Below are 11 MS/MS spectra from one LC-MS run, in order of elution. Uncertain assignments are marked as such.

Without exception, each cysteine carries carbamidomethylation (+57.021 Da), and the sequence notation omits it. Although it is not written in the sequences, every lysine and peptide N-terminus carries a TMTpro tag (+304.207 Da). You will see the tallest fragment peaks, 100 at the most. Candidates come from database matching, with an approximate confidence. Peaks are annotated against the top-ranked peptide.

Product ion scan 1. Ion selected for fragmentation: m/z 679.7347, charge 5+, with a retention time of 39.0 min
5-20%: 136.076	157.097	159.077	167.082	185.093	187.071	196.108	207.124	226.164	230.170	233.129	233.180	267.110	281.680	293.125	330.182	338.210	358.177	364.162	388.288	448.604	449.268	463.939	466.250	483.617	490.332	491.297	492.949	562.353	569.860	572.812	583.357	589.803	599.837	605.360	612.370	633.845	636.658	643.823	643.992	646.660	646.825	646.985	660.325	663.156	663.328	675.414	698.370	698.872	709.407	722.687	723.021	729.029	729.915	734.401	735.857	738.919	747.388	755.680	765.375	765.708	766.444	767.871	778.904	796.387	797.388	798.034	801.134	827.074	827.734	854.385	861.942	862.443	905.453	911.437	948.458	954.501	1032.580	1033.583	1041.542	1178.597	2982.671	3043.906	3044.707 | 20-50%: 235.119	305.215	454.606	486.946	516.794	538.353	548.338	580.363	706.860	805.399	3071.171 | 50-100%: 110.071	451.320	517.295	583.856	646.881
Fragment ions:
110.071	imm H
226.164	y1++
281.680	y2-H2O++
305.215	tag ion
449.268	b2
451.320	y1
548.338	b3
562.353	y2-H2O
580.363	y2
583.856	b6++
589.803	y8++
605.360	b4
612.370	b7++
646.881	b8-H3PO4++
706.860	y10++
709.407	y3
734.401	b5
738.919	b10-H3PO4++
778.904	b10-H2O++
805.399	y13-H3PO4++
854.385	y13++
861.942	y14-H3PO4++
862.443	y14-H3PO4++ 13C
905.453	y15-H3PO4++
954.501	y6
1041.542	y7
1178.597	y8
Putative peptide: GSVGEKGS[Phospho]PSLGAS[Phospho]PHHSSTGEEK [near certain]
Formula: C119[13C]21H229N33[15N]6O53P2
Cleavages seen: 14 of 23

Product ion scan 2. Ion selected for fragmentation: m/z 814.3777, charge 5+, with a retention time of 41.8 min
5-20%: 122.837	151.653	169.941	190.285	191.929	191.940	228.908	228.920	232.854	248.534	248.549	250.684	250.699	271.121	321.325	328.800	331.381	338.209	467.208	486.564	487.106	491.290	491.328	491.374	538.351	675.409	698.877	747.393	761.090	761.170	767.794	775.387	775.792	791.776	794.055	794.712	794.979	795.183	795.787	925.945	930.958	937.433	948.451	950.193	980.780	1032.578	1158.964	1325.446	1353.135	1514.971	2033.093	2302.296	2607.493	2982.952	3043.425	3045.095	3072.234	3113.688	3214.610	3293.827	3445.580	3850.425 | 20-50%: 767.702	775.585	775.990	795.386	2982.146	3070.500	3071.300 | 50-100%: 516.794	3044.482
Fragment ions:
338.209	y3++
491.290	b3++
516.794	y6++
538.351	y2
675.409	y3
1032.578	y6
Putative peptide: EKDTDSTGS[Phospho]PDRDGMQPS[Phospho]PHEPPYHSK [long shot]; else EKDTDS[Phospho]TGS[Phospho]PDRDGMQPSPHEPPYHSK [long shot]; else EKDTDS[Phospho]TGSPDRDGMQPS[Phospho]PHEPPYHSK [long shot]; else EKDT[Phospho]DSTGS[Phospho]PDRDGMQPSPHEPPYHSK [long shot]

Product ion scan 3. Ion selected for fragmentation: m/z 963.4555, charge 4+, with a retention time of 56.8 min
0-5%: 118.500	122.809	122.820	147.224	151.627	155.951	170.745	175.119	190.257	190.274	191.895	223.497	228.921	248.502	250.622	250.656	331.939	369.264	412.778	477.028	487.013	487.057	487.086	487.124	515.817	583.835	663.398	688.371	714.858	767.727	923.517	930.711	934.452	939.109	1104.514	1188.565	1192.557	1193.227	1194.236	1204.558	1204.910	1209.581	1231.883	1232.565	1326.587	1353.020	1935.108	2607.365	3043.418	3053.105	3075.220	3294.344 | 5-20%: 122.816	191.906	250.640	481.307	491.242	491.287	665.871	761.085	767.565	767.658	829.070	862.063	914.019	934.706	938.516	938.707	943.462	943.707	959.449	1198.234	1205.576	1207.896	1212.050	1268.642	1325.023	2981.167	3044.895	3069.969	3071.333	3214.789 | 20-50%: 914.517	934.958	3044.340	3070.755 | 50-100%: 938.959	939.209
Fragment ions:
175.119	y1
369.264	b1++
412.778	b2++
481.307	b3++
515.817	b4-H3PO4++
665.871	b7-H3PO4++
688.371	y6
714.858	b7++
938.516	y8
938.959	prec-H3PO4++++
939.209	prec-H3PO4++++ 13C
1212.050	y21++
1268.642	y12
1326.587	y23++
Putative peptide: KSHS[Phospho]ANDSEEFFREDDSGADLHNATNLR [very likely]
Formula: C146[13C]14H247N44[15N]4O60P
Cleavages seen: 9 of 27

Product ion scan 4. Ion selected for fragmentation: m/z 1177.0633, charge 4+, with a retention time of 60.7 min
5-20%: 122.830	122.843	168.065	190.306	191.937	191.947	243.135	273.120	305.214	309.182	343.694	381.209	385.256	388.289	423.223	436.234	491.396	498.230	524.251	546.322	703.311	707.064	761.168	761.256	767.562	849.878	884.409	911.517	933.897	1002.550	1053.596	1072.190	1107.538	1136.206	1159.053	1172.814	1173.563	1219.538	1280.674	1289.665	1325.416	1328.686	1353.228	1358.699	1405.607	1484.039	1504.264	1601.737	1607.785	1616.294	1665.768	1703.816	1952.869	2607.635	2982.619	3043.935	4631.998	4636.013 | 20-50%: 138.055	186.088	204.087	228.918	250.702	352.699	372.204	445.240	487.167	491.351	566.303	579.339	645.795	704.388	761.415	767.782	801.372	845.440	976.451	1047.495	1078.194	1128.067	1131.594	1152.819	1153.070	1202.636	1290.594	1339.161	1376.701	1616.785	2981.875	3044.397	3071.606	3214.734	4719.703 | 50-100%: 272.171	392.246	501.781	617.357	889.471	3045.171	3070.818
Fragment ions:
272.171	y2
273.120	internal-SGQ
305.214	tag ion
385.256	y3
392.246	b1
423.223	y7++
498.230	internal-PGASGQ
524.251	y9++
546.322	b3
579.339	y5
617.357	b4
645.795	y12++
703.311	y13++
704.388	b5
761.415	b6
801.372	y15++
845.440	y7
884.409	y17-H3PO4++
889.471	b7
976.451	y19-H3PO4++
1002.550	b8
1047.495	y9
1131.594	b9
1172.814	prec-NH3++++
1202.636	b10
1219.538	y11
1289.665	b11
1290.594	y12
1328.686	b21++
1358.699	b12-H2O
1376.701	b12
1405.607	y13
1601.737	y15
1616.294	y28-H3PO4++
1616.785	y28-H3PO4++ 13C
Putative peptide: SPGASGQLEASSPSQGSVEYKPSPS[Phospho]PVDAGDSDHEGHIPR [very likely]
Formula: C184[13C]14H309N52[15N]4O74P
Cleavages seen: 21 of 39

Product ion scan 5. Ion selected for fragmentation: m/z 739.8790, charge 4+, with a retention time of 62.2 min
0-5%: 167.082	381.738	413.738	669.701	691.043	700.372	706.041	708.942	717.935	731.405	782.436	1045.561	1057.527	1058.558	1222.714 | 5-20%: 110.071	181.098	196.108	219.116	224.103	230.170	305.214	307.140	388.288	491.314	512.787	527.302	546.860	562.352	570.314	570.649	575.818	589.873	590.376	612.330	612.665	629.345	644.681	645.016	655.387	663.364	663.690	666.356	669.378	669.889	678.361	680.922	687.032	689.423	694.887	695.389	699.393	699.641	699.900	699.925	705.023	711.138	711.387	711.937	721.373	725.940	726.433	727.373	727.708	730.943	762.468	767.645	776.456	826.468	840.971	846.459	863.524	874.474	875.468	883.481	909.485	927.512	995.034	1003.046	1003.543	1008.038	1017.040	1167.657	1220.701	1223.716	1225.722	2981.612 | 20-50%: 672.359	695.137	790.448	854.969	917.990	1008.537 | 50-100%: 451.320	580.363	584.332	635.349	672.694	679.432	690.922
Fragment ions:
305.214	tag ion
381.738	y4-CH4SO++
413.738	y4++
451.320	y1
512.787	y6++
527.302	b12+++
562.352	y2-H2O
570.314	b13+++
570.649	b13+++ 13C
575.818	b8-NH3++
580.363	y2
584.332	b8++
669.378	b10++
679.432	y3
762.468	y4-CH4SO
790.448	b12++
826.468	y4
846.459	b13-NH3++
854.969	b13++
874.474	b14-H2O++
883.481	b14++
917.990	b15-H3PO4++
927.512	y5
1017.040	b17-H3PO4++
1167.657	b8
Putative peptide: RRPGPSPDGLLEEGS[Phospho]PTM[Oxidation]VEK [near certain]
Formula: C111[13C]14H209N30[15N]4O43PS
Cleavages seen: 11 of 20

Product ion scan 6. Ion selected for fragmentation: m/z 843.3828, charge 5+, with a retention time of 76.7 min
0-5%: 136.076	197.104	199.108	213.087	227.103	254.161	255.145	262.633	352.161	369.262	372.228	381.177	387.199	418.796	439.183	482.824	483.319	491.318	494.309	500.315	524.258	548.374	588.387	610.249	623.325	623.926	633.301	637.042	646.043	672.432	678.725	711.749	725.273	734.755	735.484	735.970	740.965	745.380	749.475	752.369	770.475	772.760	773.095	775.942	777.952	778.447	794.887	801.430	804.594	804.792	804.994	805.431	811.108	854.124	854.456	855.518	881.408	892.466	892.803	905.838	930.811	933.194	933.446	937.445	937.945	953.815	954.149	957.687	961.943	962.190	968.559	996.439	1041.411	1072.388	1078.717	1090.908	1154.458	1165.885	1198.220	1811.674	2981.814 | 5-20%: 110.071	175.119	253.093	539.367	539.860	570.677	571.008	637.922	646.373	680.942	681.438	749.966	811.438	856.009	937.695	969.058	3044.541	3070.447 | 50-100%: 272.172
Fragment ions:
110.071	imm H
136.076	imm Y
175.119	y1
199.108	internal-PE-CO
213.087	internal-PD
227.103	internal-PE
253.093	internal-HD
254.161	y2-H2O
255.145	y2-NH3
262.633	y4++
272.172	y2
352.161	internal-VHD
369.262	b1++
387.199	y3
418.796	b2++
439.183	internal-PDPE
482.824	b3++
524.258	y4
539.367	b4++
570.677	b10+++
623.325	y5
633.301	internal-PVSHPD
646.043	b12+++
672.432	b7-NH3++
680.942	b7++
740.965	b8-NH3++
749.475	b8++
752.369	y6
805.431	b16+++
855.518	b10++
881.408	y7
968.559	b12++
996.439	y8
Putative peptide: KVQIPVSHPDPEPVS[Phospho]DNEDDSY[Phospho]DEEVHDPR [toss-up]; else KVQIPVSHPDPEPVS[Phospho]DNEDDS[Phospho]YDEEVHDPR [long shot]; else KVQIPVSHPDPEPVSDNEDDS[Phospho]Y[Phospho]DEEVHDPR [long shot]

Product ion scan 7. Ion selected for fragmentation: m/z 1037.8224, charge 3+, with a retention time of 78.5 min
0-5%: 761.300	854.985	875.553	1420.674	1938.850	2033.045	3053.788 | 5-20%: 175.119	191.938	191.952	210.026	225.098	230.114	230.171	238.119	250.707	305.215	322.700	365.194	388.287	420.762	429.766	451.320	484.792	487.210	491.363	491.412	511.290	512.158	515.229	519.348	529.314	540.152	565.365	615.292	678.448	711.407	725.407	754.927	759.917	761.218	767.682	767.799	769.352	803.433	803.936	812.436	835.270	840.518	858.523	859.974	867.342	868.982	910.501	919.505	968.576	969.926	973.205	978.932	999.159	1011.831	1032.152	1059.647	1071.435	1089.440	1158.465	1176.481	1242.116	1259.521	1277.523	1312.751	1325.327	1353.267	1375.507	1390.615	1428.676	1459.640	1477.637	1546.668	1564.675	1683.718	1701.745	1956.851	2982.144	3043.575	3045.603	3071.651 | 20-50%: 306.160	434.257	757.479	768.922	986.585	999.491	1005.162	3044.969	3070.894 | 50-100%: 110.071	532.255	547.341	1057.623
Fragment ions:
110.071	imm H
175.119	y1
225.098	internal-HS
230.114	internal-TQ
305.215	tag ion
306.160	y2
434.257	b1
511.290	internal-PLTQA
515.229	y4-NH3
519.348	a2
532.255	y4
547.341	b2
615.292	y5-H2O
725.407	b11++
757.479	b4
759.917	b12-H2O++
768.922	b12++
803.433	b13-H2O++
803.936	b13-H2O++ 13C
812.436	b13++
840.518	b5-H2O
858.523	b5
859.974	b14-H2O++
868.982	b14++
910.501	b15-H2O++
919.505	b15++
968.576	b6-H2O
978.932	y19-H3PO4++
986.585	b6
1005.162	prec-H3PO4+++
1032.152	prec-NH3+++
1057.623	b7
1089.440	y10-H2O
1176.481	y11-H3PO4
1277.523	y12-H3PO4
1312.751	b10
1375.507	y12
1390.615	y13-H3PO4
1477.637	y14-H3PO4
1564.675	y15-H3PO4
1701.745	y16-H3PO4
1956.851	y19-H3PO4
Putative peptide: ELPLTQAPSAHSSITS[Phospho]GSCP[Oxidation]GTPEMR [very likely]; else ELPLTQAPSAHSSITSGSCPGT[Phospho]PEM[Oxidation]R [long shot]
Formula: C120[13C]7H209N34[15N]2O48PS2
Cleavages seen: 15 of 25

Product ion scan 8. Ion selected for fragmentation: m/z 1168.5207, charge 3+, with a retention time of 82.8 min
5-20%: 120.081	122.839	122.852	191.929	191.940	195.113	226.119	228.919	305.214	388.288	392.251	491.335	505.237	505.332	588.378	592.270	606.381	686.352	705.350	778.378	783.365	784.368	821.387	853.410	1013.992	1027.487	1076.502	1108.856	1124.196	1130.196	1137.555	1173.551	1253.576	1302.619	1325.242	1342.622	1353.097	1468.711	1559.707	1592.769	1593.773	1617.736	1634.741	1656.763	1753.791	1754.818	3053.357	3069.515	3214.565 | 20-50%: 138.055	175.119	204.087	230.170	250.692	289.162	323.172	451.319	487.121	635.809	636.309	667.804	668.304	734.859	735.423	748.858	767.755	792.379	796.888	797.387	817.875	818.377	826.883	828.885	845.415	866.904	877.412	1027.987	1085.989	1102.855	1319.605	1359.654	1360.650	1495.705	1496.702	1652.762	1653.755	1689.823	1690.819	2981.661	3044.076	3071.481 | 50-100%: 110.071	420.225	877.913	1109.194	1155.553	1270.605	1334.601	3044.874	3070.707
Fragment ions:
110.071	imm H
120.081	imm F
175.119	y1
289.162	y2
305.214	tag ion
323.172	internal-PPQ
392.251	b1
420.225	internal-PPPQ
505.237	y4
505.332	b2
592.270	y5
606.381	b3
635.809	y12-CH4SO++
636.309	y12-CH4SO++ 13C
667.804	y12++
668.304	y12++ 13C
705.350	y6
735.423	b4
748.858	b11++
783.365	b12-H3PO4++
792.379	y7
796.888	y15-CH4SO++
797.387	y15-CH4SO++ 13C
826.883	b13-H3PO4++
828.885	y15++
845.415	y16-CH4SO++
877.412	y16++
877.913	y16++ 13C
1076.502	y10-CH4SO
1137.555	b8-H2O
1155.553	b8
1173.551	y11-CH4SO
1270.605	y12-CH4SO
1302.619	b9
1334.601	y12
1359.654	b10
1360.650	b10 13C
1468.711	a11
1495.705	y14-CH4SO
1496.702	b11
1559.707	y14
1592.769	y15-CH4SO
1593.773	y15-CH4SO 13C
1652.762	b13-H3PO4
1653.755	b13-H3PO4 13C
1656.763	y15
1689.823	y16-CH4SO
1690.819	y16-CH4SO 13C
Putative peptide: SLTEMSSDFGHS[Phospho]SPPPQPPSM[Oxidation]NSLSSENR [likely]; else SLTEMSSDFGHSS[Phospho]PPPQPPSM[Oxidation]NSLSSENR [long shot]

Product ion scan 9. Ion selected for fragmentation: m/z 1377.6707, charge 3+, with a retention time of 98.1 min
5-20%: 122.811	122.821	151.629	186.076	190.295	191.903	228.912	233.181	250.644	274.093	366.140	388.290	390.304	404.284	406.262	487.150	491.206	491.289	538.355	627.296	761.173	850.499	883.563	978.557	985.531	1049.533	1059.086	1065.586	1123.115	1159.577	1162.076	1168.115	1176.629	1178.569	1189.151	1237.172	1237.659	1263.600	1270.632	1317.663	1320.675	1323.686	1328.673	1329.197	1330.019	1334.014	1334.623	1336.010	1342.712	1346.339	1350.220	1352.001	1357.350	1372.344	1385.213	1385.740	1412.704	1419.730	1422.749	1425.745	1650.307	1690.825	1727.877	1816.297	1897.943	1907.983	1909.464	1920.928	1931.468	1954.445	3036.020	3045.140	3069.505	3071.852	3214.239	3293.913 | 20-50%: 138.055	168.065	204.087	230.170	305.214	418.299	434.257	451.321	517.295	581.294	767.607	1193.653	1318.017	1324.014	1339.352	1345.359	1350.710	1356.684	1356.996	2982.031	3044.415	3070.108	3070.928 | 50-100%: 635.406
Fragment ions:
305.214	tag ion
406.262	a1
434.257	b1
451.321	y1
517.295	b2-CH4SO
538.355	y2
581.294	b2
635.406	y3
850.499	y5
978.557	y6
985.531	b7-CH4SO
1049.533	b7
1065.586	y7
1123.115	y18++
1176.629	y8-NH3
1178.569	b8
1193.653	y8
1237.172	y20++
1334.623	b10-H3PO4
1350.220	y22++
1350.710	y22++ 13C
Putative peptide: EM[Oxidation]PGSNIESS[Phospho]PEVEERPAVLSALDQSQSQPSK [likely]; else EM[Oxidation]PGSNIES[Phospho]SPEVEERPAVLSALDQSQSQPSK [long shot]

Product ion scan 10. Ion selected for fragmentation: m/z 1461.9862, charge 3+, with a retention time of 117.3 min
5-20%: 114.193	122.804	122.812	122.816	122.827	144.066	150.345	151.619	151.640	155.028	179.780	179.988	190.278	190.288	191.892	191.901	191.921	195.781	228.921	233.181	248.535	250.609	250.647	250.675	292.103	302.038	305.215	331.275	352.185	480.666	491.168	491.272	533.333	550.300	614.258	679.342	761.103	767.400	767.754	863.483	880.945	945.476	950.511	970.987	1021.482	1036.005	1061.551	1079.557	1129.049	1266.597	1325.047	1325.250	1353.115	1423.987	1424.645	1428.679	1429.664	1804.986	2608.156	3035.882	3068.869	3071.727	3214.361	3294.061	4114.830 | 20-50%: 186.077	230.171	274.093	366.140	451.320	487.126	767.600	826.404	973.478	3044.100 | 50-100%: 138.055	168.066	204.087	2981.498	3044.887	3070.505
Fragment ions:
305.215	tag ion
451.320	y1
550.300	b2
679.342	b3
826.404	b4
863.483	y5
950.511	y6
973.478	b5
1036.005	y13-H3PO4++
1061.551	y7-H2O
1079.557	y7
1129.049	y15-H3PO4++
Putative peptide: MNEFFPVDDNNEGTDADMKEDS[Phospho]DESGPEEK [very likely]
Formula: C162[13C]21H279N38[15N]6O73PS2
Cleavages seen: 8 of 29

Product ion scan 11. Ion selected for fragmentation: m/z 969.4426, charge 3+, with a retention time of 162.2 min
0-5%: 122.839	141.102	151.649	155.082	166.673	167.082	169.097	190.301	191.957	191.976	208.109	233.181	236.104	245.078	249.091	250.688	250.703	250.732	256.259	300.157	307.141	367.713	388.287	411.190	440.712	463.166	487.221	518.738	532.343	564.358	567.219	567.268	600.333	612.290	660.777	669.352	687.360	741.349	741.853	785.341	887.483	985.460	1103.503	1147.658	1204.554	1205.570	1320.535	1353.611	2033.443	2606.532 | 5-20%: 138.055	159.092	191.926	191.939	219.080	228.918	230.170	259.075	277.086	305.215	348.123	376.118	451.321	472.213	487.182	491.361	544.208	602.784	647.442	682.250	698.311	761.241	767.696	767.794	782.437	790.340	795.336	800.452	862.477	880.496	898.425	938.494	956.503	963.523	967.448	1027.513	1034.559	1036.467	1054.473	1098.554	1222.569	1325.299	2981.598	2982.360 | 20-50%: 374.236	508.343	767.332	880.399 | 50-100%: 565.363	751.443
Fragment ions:
141.102	internal-PA-CO
159.092	imm W
169.097	internal-PA
219.080	internal-AM[Oxidation]
245.078	internal-ED
249.091	internal-M[Oxidation]E-CO
259.075	internal-M[Oxidation]E-H2O
277.086	internal-M[Oxidation]E
300.157	internal-DLA
305.215	tag ion
348.123	internal-AM[Oxidation]E
367.713	y4-NH3++
376.118	internal-MED
451.321	y1
463.166	internal-M[Oxidation]EW
472.213	b1
508.343	y2
544.208	internal-PAMED
565.363	y3
600.333	b3-H3PO4
687.360	b4-H3PO4
698.311	b3
751.443	y4
767.332	b4-H2O
785.341	b4
800.452	b5-H3PO4
862.477	y5-H2O
887.483	b6-H3PO4
898.425	b5
963.523	y6-CH4SO
967.448	b6-H2O
985.460	b6
1027.513	y6
1034.559	y7-CH4SO
1054.473	b7-H3PO4
1098.554	y7
1222.569	b9-H3PO4
1320.535	b9
1353.611	b10-H3PO4
Putative peptide: S[Phospho]PESLSS[Phospho]PAMEDLAM[Oxidation]EWGGK [near certain]
Formula: C106[13C]14H192N24[15N]4O46P2S2
Cleavages seen: 12 of 19

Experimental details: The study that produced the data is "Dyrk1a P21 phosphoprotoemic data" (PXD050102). The analysed material came from Mus musculus. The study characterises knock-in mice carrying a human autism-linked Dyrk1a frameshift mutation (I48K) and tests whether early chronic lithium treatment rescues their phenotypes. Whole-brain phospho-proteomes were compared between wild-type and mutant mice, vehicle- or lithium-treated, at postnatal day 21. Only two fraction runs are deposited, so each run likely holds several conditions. Sample conditions: material: whole brain; time: postnatal day 21; extract: phosphopeptide immunoaffinity enrichment. Digestion: trypsin. Tandem mass spectra were obtained on Orbitrap Fusion by means of HCD fragmentation.